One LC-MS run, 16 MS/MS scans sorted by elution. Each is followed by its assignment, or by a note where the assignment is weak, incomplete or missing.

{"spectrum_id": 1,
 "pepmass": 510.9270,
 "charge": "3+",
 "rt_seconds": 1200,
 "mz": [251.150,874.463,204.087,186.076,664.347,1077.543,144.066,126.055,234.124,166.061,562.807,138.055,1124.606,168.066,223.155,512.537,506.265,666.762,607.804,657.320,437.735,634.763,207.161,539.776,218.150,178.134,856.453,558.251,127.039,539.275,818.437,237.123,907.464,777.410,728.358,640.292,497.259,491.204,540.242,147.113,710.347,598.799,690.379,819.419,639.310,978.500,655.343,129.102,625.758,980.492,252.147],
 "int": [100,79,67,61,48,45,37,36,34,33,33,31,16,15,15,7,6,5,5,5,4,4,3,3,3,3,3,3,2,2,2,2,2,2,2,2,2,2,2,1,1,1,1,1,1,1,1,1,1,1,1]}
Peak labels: {"y1+": 147.113, "y2+": 218.150, "y7+": 690.379, "y8+": 777.410, "y9+": 874.463, "y9++": 437.735, "y10++": 506.265, "b2+": 251.150, "b9+": 907.464, "b10+": 978.500, "y1-H2O+": 129.102, "y9-H2O+": 856.453, "y10-H2O++": 497.259, "a2+": 223.155, "HexNAc fragment oxonium": 138.055, "HexNAc fragment oxonium": 144.066, "HexNAc-2H2O oxonium": 168.066, "HexNAc-H2O oxonium": 186.076, "HexNAc oxonium": 204.087, "Y0++": 562.807, "Y1++": 664.347, "Y0+": 1124.606, "internal PSSNTA": 558.251}
Peptide call: IHPSSNTAVAK with O-linked sugar of composition HexNAc2 (+406.159 Da); the site is not settled (prob. 90%)
Observed mass: 1529.759 Da

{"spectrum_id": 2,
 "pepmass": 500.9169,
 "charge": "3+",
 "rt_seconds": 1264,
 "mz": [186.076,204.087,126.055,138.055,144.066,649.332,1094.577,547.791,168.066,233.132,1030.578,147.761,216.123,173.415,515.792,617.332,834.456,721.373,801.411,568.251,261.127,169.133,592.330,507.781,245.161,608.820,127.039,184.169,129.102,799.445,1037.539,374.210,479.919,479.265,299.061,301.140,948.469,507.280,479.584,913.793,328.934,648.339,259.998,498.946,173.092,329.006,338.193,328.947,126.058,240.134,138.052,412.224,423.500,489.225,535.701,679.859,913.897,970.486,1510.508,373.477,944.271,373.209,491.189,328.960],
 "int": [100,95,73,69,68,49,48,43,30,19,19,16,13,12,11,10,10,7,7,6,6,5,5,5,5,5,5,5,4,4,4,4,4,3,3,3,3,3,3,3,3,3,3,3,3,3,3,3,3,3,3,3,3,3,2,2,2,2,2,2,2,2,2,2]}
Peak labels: {"y5+": 592.330, "y6+": 721.373, "y7+": 834.456, "b2+": 261.127, "b3+": 374.210, "b8+": 948.469, "y1-H2O+": 129.102, "b7-H2O+": 801.411, "a2+": 233.132, "HexNAc fragment oxonium": 138.055, "HexNAc fragment oxonium": 144.066, "HexNAc-2H2O oxonium": 168.066, "HexNAc-H2O oxonium": 186.076, "HexNAc oxonium": 204.087, "Y0++": 547.791, "Y1++": 649.332, "Y0+": 1094.577, "prec-CH4SO+++": 479.584, "prec-CH4SO+++ iso1": 479.919}
Peptide call: M[Oxidation]ILESKTEK plus O-linked sugar of composition HexNAc2 (+406.159 Da), site not determined (prob. 90%)
Observed mass: 1499.729 Da

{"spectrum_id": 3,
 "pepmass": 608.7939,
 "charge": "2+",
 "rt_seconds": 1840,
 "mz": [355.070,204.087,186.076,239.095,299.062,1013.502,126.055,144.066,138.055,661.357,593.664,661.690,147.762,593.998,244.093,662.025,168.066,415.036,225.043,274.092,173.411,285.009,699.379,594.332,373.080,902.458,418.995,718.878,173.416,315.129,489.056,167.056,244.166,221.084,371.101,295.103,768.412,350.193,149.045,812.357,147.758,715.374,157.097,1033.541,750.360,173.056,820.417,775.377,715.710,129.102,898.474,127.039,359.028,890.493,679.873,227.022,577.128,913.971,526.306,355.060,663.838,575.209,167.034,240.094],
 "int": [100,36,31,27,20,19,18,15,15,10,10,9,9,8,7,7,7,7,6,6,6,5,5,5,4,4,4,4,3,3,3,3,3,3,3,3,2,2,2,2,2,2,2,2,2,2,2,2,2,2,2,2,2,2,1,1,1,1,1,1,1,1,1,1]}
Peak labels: {"y7+": 699.379, "y7++": 350.193, "y10+": 898.474, "b2+": 173.056, "b3+": 244.093, "b4+": 315.129, "HexNAc fragment oxonium": 138.055, "HexNAc fragment oxonium": 144.066, "HexNAc-2H2O oxonium": 168.066, "HexNAc-H2O oxonium": 186.076, "HexNAc oxonium": 204.087, "Y0+": 1013.502}
Peptide call: DGAAPTASAPR with O-linked sugar of composition HexNAc1 (+203.079 Da) (unlocalised) (prob. 90%)
Observed mass: 1215.573 Da

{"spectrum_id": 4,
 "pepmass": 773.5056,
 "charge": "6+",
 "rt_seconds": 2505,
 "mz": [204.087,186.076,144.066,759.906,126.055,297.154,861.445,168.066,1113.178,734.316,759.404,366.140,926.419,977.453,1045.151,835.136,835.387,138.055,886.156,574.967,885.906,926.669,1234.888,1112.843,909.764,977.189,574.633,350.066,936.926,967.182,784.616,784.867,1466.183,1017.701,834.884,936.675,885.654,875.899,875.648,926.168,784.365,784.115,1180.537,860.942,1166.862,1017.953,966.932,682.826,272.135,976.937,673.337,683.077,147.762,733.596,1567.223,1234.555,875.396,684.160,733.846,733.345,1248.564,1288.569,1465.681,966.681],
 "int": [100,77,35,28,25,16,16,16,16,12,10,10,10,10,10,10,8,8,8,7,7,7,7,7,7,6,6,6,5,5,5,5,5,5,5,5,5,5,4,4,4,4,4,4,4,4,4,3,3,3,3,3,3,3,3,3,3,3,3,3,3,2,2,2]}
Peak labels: no ion series assigned
Peptide call: no reliable match
Observed mass: 4634.990 Da

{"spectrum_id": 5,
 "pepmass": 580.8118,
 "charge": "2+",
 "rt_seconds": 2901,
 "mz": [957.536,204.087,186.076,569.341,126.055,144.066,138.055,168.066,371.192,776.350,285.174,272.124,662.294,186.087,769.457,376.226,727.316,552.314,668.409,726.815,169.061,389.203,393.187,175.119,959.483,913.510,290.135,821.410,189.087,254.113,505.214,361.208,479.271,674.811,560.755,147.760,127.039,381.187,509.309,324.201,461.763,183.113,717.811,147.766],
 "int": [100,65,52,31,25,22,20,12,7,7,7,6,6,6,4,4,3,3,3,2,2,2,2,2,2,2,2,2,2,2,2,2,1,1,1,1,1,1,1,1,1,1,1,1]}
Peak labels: {"y1+": 175.119, "y5+": 569.341, "y5++": 285.174, "y6+": 668.409, "y7+": 769.457, "b2+": 189.087, "b3+": 290.135, "b4+": 389.203, "y5-NH3+": 552.314, "y7-H2O++": 376.226, "b3-H2O+": 272.124, "b4-H2O+": 371.192, "a4+": 361.208, "HexNAc fragment oxonium": 138.055, "HexNAc fragment oxonium": 144.066, "HexNAc-2H2O oxonium": 168.066, "HexNAc-H2O oxonium": 186.076, "HexNAc oxonium": 204.087, "Y0++": 479.271, "Y0+": 957.536}
Peptide call: TSTVPPSLR + O-linked sugar of composition HexNAc1 (+203.079 Da) (site open) (prob. 90%)
Observed mass: 1159.609 Da

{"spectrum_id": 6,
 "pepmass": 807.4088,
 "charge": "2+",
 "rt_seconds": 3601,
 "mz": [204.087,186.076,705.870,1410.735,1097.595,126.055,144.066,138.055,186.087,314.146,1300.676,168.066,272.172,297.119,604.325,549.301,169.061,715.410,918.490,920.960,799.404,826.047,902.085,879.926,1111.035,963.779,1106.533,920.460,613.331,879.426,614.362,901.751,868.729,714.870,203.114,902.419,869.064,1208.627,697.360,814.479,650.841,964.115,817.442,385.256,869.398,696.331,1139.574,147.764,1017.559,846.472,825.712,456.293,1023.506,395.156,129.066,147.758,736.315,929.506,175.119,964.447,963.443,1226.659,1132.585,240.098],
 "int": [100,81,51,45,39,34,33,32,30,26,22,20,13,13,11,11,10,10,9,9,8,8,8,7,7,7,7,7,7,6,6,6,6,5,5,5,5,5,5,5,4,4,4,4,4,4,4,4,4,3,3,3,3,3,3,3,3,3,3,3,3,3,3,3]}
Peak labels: {"y1+": 175.119, "y2+": 272.172, "y3+": 385.256, "y4+": 456.293, "y6+": 614.362, "y7+": 715.410, "y8+": 814.479, "y9+": 929.506, "y11+": 1097.595, "y11++": 549.301, "y12++": 613.331, "b2+": 186.087, "b3+": 314.146, "b7+": 696.331, "b12+": 1139.574, "y12-NH3+": 1208.627, "y12-H2O++": 604.325, "b2-NH3+": 169.061, "b3-NH3+": 297.119, "HexNAc fragment oxonium": 138.055, "HexNAc fragment oxonium": 144.066, "HexNAc-2H2O oxonium": 168.066, "HexNAc-H2O oxonium": 186.076, "HexNAc oxonium": 204.087, "Y0++": 705.870, "Y0+": 1410.735}
Peptide call: GQQPADVTGTALPR plus O-linked sugar of composition HexNAc1 (+203.079 Da), site not determined (prob. 90%)
Observed mass: 1612.803 Da

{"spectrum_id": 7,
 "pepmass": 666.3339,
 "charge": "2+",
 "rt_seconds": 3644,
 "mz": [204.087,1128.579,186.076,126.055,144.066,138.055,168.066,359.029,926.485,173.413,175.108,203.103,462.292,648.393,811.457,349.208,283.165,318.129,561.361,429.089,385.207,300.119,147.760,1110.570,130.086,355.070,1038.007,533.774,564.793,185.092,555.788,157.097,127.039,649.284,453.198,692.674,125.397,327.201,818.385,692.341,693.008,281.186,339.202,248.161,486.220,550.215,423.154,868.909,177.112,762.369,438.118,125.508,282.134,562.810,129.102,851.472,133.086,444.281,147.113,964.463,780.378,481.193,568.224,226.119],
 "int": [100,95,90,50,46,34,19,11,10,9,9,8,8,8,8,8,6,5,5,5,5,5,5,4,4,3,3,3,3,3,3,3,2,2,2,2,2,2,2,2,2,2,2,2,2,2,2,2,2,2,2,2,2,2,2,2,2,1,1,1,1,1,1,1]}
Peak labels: {"y1+": 147.113, "y2+": 248.161, "y3+": 349.208, "y4+": 462.292, "y5+": 561.361, "y5++": 281.186, "y6+": 648.393, "y7+": 811.457, "y8+": 926.485, "b2+": 203.103, "b3+": 318.129, "b4+": 481.193, "b5+": 568.224, "b7+": 780.378, "y1-H2O+": 129.102, "y1-NH3+": 130.086, "y4-H2O+": 444.281, "b2-H2O+": 185.092, "b3-H2O+": 300.119, "b5-H2O+": 550.215, "b6-H2O+": 649.284, "b7-H2O+": 762.369, "b9-H2O+": 964.463, "a2+": 175.108, "a4+": 453.198, "HexNAc fragment oxonium": 138.055, "HexNAc fragment oxonium": 144.066, "HexNAc-2H2O oxonium": 168.066, "HexNAc-H2O oxonium": 186.076, "HexNAc oxonium": 204.087, "Y0++": 564.793, "Y0+": 1128.579}
Peptide call: TTDYSVLTTK with O-linked sugar of composition HexNAc1 (+203.079 Da) (unlocalised) (prob. 90%)
Observed mass: 1330.653 Da

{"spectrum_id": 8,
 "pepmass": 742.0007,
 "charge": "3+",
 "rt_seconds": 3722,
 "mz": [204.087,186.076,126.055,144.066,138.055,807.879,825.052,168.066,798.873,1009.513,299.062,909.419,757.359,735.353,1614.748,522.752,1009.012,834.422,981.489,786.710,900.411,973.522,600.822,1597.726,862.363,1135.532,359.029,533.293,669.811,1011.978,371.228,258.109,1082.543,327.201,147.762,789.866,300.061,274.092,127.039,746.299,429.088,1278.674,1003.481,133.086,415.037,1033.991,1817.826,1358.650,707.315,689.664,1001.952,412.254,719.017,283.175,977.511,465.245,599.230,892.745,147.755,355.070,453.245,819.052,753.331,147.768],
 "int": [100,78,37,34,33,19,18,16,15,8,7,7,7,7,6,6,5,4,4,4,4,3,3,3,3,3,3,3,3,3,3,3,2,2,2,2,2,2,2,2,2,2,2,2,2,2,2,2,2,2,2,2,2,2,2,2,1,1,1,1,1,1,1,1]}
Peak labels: {"y5+": 533.293, "y7+": 735.353, "y8+": 834.422, "y9+": 981.489, "y10+": 1082.543, "b2+": 258.109, "y3-H2O+": 371.228, "HexNAc fragment oxonium": 138.055, "HexNAc fragment oxonium": 144.066, "HexNAc-2H2O oxonium": 168.066, "HexNAc-H2O oxonium": 186.076, "HexNAc oxonium": 204.087, "Y0++": 807.879, "Y1++": 909.419, "Y0+": 1614.748, "Y1+": 1817.826}
Peptide call: QESSTTFVSDGSLEK with O-linked sugar of composition HexNAc3 (+609.238 Da); the site is not settled (prob. 90%)
Observed mass: 2222.980 Da

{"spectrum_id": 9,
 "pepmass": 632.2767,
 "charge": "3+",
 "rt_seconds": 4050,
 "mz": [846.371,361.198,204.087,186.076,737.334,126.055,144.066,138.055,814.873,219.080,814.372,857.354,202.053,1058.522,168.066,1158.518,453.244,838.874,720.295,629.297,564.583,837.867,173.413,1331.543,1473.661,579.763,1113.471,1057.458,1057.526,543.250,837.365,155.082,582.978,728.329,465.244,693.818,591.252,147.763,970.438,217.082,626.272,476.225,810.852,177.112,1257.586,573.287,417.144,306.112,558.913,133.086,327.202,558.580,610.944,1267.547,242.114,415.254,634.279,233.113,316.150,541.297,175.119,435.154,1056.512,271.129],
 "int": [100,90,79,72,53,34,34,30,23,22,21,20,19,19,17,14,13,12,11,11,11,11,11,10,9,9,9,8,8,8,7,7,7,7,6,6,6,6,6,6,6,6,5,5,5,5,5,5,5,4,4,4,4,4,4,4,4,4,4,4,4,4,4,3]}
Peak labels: {"y1+": 175.119, "y2+": 361.198, "y3+": 476.225, "y4+": 591.252, "y5+": 720.295, "y6+": 857.354, "y7+": 970.438, "y9+": 1158.518, "y9++": 579.763, "y10+": 1257.586, "y10++": 629.297, "y11++": 693.818, "y12+": 1473.661, "y12++": 737.334, "y13++": 810.852, "b2+": 219.080, "b3+": 306.112, "b4+": 435.154, "b12+": 1331.543, "y12-H2O++": 728.329, "b2-CH4SO+": 155.082, "b3-CH4SO+": 242.114, "b4-H2O+": 417.144, "b12-CH4SO+": 1267.547, "HexNAc fragment oxonium": 138.055, "HexNAc fragment oxonium": 144.066, "HexNAc-2H2O oxonium": 168.066, "HexNAc-H2O oxonium": 186.076, "HexNAc oxonium": 204.087, "Y0+++": 564.583, "Y0++": 846.371, "prec-CH4SO+++": 610.944, "internal SE": 217.082, "internal SEV": 316.150}
Peptide call: AM[Oxidation]SEVTSLHEDDWR plus O-linked sugar of composition HexNAc1 (+203.079 Da), site not determined (prob. 90%)
Observed mass: 1893.808 Da

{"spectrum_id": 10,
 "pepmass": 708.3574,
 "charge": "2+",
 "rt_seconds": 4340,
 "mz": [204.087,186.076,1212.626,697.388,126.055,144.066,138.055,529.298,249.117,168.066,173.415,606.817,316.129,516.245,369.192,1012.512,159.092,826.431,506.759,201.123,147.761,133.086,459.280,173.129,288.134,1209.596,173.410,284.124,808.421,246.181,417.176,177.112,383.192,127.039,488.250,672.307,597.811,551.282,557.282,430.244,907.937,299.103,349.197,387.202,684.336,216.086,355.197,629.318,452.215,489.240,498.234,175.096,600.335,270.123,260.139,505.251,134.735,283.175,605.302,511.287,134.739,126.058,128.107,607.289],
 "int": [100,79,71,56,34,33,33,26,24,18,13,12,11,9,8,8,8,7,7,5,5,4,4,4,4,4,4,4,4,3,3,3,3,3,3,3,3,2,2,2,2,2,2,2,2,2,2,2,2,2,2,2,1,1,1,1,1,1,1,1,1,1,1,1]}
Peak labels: {"y2+": 246.181, "y5+": 529.298, "y6+": 600.335, "y7+": 697.388, "y7++": 349.197, "y8+": 826.431, "y9+": 1012.512, "y9++": 506.759, "y10++": 557.282, "b2+": 201.123, "b3+": 387.202, "b4+": 516.245, "b6+": 684.336, "y5-H2O+": 511.287, "y8-H2O+": 808.421, "b3-H2O+": 369.192, "b4-H2O+": 498.234, "a2+": 173.129, "a4+": 488.250, "HexNAc fragment oxonium": 138.055, "HexNAc fragment oxonium": 144.066, "HexNAc-2H2O oxonium": 168.066, "HexNAc-H2O oxonium": 186.076, "HexNAc oxonium": 204.087, "Y0++": 606.817, "Y0+": 1212.626, "internal TW-CO": 260.139, "internal TW-H2O": 270.123, "internal PGE": 284.124, "internal TW": 288.134, "internal WE": 316.129, "internal PGEV": 383.192, "internal TWE": 417.176, "internal PAPGE": 452.215, "internal PAPGEV": 551.282, "Imm-W": 159.092}
Peptide call: VT[Glycan:O-HexNAc1]WEPAPGEVK (prob. 90%)
Chemical formula: C64H98N14O22 | Organism: Homo sapiens | Observed mass: 1414.700 Da

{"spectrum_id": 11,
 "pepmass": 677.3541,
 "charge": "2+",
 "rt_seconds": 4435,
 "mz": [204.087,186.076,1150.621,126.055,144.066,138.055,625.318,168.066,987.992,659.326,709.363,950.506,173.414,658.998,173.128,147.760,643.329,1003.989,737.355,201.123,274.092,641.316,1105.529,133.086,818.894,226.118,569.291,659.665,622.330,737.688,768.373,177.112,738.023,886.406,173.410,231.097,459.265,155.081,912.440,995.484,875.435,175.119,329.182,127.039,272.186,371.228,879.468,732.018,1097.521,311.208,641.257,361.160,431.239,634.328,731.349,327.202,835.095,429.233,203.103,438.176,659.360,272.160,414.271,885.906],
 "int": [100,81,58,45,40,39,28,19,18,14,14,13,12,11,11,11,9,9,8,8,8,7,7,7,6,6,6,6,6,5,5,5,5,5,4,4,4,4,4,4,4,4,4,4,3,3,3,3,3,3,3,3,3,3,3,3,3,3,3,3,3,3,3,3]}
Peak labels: {"y1+": 175.119, "y4+": 459.265, "y5+": 622.330, "y6+": 709.363, "y8+": 879.468, "y9+": 950.506, "b2+": 201.123, "b3+": 272.160, "b4+": 329.182, "a2+": 173.128, "HexNAc fragment oxonium": 138.055, "HexNAc fragment oxonium": 144.066, "HexNAc-2H2O oxonium": 168.066, "HexNAc-H2O oxonium": 186.076, "HexNAc oxonium": 204.087, "Y0+": 1150.621}
Peptide call: SIAGISYGQVR and O-linked sugar of composition HexNAc1 (+203.079 Da), position not fixed by the fragments (prob. 90%)
Observed mass: 1352.694 Da

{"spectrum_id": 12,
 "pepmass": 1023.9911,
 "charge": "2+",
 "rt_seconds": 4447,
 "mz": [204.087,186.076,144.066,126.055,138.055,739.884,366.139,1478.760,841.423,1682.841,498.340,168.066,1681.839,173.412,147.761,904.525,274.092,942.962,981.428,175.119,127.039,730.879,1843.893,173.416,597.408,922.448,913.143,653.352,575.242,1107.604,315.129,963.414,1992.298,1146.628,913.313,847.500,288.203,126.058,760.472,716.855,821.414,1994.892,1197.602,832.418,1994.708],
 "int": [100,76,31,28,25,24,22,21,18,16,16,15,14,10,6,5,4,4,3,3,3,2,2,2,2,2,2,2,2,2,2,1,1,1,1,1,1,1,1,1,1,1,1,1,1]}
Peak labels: {"y1+": 175.119, "y2+": 288.203, "y4+": 498.340, "y5+": 597.408, "y6+": 760.472, "y7+": 847.500, "y8+": 904.525, "y11+": 1146.628, "b7+": 575.242, "b11+": 981.428, "b4-H2O+": 315.129, "b11-H2O+": 963.414, "HexNAc fragment oxonium": 138.055, "HexNAc fragment oxonium": 144.066, "HexNAc-2H2O oxonium": 168.066, "HexNAc-H2O oxonium": 186.076, "HexNAc oxonium": 204.087, "HexHexNAc oxonium": 366.139, "Y0++": 739.884, "Y1++": 841.423, "Y0+": 1478.760, "Y1+": 1681.839, "Y1+ iso1": 1682.841}
Peptide call: SSSAGGQGSYVPLLR with O-linked sugar of composition HexNAc2Hex1 (+568.212 Da) (unlocalised) (prob. 90%)
Observed mass: 2045.968 Da

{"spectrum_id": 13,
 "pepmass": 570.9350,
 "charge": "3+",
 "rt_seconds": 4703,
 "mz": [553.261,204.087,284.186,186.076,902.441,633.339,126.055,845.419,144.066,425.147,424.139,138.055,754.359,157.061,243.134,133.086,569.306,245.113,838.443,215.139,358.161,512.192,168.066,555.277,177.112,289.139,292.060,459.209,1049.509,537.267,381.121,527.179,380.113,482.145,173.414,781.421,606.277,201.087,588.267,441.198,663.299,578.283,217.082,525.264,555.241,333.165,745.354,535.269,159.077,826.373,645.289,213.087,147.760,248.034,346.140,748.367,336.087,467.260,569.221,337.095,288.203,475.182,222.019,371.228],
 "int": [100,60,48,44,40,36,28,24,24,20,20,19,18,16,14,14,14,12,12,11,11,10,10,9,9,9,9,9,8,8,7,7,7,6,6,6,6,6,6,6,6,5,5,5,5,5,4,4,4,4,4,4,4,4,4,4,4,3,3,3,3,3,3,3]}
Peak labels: {"y2+": 288.203, "y5+": 633.339, "y6+": 748.367, "y7+": 845.419, "y8+": 902.441, "y9+": 1049.509, "b2+": 243.134, "b3+": 358.161, "b4+": 459.209, "b5+": 606.277, "b6+": 663.299, "y7-CH4SO+": 781.421, "y8-CH4SO+": 838.443, "b4-H2O+": 441.198, "b5-H2O+": 588.267, "b6-H2O+": 645.289, "a2+": 215.139, "a5+": 578.283, "HexNAc fragment oxonium": 138.055, "HexNAc fragment oxonium": 144.066, "HexNAc-2H2O oxonium": 168.066, "HexNAc-H2O oxonium": 186.076, "HexNAc oxonium": 204.087, "Y0++": 754.359, "internal PD": 213.087, "internal DT": 217.082}
Peptide call: LEDTFGPDPTM[Oxidation]IR plus O-linked sugar of composition HexNAc1 (+203.079 Da), site not determined (prob. 90%)
Observed mass: 1709.783 Da

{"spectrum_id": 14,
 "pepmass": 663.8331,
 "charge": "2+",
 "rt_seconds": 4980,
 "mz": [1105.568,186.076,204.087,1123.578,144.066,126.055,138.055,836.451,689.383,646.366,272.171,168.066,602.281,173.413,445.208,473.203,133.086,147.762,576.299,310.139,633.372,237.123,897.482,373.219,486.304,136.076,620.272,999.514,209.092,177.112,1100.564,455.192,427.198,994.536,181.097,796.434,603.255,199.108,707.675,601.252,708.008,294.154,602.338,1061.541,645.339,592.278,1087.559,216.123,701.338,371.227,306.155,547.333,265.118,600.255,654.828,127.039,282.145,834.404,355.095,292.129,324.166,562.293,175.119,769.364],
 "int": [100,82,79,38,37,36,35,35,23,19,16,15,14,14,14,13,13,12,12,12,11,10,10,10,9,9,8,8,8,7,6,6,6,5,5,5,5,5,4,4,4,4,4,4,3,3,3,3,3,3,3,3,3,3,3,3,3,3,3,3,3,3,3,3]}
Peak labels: {"y1+": 175.119, "y2+": 272.171, "y3+": 373.219, "y4+": 486.304, "y5+": 633.372, "y6+": 796.434, "y7+": 897.482, "y8+": 994.536, "b2-H2O+": 209.092, "b3-H2O+": 310.139, "b4-H2O+": 473.203, "b5-H2O+": 620.272, "b7-H2O+": 834.404, "a2+": 199.108, "HexNAc fragment oxonium": 138.055, "HexNAc fragment oxonium": 144.066, "HexNAc-2H2O oxonium": 168.066, "HexNAc-H2O oxonium": 186.076, "HexNAc oxonium": 204.087, "Y0++": 562.293, "Y0+": 1123.578, "internal TY-CO": 237.123, "internal TY": 265.118, "Imm-Y": 136.076}
Peptide call: EPTYFLTPR with O-linked sugar of composition HexNAc1 (+203.079 Da); the site is not settled (prob. 90%)
Observed mass: 1325.652 Da

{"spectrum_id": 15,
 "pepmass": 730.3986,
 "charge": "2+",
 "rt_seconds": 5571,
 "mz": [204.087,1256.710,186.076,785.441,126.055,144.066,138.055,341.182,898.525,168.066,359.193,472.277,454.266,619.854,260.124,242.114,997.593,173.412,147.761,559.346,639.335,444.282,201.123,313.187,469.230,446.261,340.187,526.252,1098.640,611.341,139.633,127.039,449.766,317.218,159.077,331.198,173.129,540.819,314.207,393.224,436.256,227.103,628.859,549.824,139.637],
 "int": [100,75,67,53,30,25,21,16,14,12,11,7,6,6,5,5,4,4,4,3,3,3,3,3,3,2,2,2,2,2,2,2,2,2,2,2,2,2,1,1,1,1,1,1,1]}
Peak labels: {"y3+": 317.218, "y4+": 446.261, "y5+": 559.346, "y7+": 785.441, "y7++": 393.224, "y8+": 898.525, "y8++": 449.766, "y9+": 997.593, "y10+": 1098.640, "y10++": 549.824, "b2+": 159.077, "b3+": 260.124, "b4+": 359.193, "b5+": 472.277, "y10-H2O++": 540.819, "b3-H2O+": 242.114, "b4-H2O+": 341.182, "b5-H2O+": 454.266, "a4+": 331.198, "a5+": 444.282, "HexNAc fragment oxonium": 138.055, "HexNAc fragment oxonium": 144.066, "HexNAc-2H2O oxonium": 168.066, "HexNAc-H2O oxonium": 186.076, "HexNAc oxonium": 204.087, "Y0++": 628.859, "Y0+": 1256.710, "internal TV-CO": 173.129, "internal TV": 201.123, "internal PE": 227.103, "internal TVI": 314.207, "internal IPE": 340.187, "internal PEIE": 469.230, "internal PEIEG": 526.252, "internal PEIEGI": 639.335}
Peptide call: SATVIPEIEGIK with O-linked sugar of composition HexNAc1 (+203.079 Da); the site is not settled (prob. 90%)
Observed mass: 1458.783 Da

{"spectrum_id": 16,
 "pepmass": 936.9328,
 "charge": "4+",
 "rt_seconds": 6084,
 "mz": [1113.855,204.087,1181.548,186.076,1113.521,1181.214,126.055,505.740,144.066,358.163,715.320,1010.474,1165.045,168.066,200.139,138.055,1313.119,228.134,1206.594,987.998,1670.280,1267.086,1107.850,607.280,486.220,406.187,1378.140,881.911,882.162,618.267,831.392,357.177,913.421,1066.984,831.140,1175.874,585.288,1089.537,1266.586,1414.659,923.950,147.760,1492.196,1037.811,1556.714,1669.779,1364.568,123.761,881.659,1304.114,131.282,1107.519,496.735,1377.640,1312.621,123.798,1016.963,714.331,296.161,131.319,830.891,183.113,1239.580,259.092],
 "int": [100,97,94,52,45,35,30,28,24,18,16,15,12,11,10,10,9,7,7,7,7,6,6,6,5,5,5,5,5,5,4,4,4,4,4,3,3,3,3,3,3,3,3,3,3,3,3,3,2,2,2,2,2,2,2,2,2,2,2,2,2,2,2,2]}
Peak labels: {"y3+": 406.187, "y5+": 618.267, "y6+": 715.320, "y6++": 358.163, "y8+": 913.421, "y9+": 1010.474, "y9++": 505.740, "y11+": 1206.594, "y17++": 923.950, "y18++": 987.998, "y22++": 1239.580, "y23++": 1313.119, "y24++": 1377.640, "y27+++": 1037.811, "b2+": 228.134, "b3+": 357.177, "b4+": 486.220, "b5+": 585.288, "b6+": 714.331, "b11+": 1364.568, "b18++": 1066.984, "b20++": 1165.045, "b23++": 1312.621, "y9-H2O++": 496.735, "b23-NH3++": 1304.114, "a2+": 200.139, "HexNAc fragment oxonium": 138.055, "HexNAc fragment oxonium": 144.066, "HexNAc-2H2O oxonium": 168.066, "HexNAc-H2O oxonium": 186.076, "HexNAc oxonium": 204.087, "Y0+++": 1113.521, "Y1+++": 1181.214, "Y0++": 1669.779, "internal EE": 259.092, "internal PPT": 296.161, "Y0+++ iso1": 1113.855, "Y1+++ iso1": 1181.548, "y24++ iso1": 1378.140, "Y0++ iso1": 1670.280}
Peptide call: NLEEVEFC[Carbamidomethyl]VEDKPGTHFTPVPPTPPDAC[Carbamidomethyl]R plus O-linked sugar of composition HexNAc2 (+406.159 Da), site not determined (prob. 90%)
Observed mass: 3743.702 Da

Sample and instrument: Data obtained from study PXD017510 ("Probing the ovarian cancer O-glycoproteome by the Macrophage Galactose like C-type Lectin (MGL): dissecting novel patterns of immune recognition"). Species sampled: Homo sapiens. Recorded for this sample: strain: OVCAR-3; material: secretome (conditioned culture medium); genotype: COSMC knockout (SimpleCell); medium: RPMI 1640 with 10% fetal calf serum; health: ovarian cancer; extract: VVA lectin weak affinity chromatography Tn-glycopeptide enrichment. enzyme=trypsin. Acquisition: HCD on Orbitrap Fusion.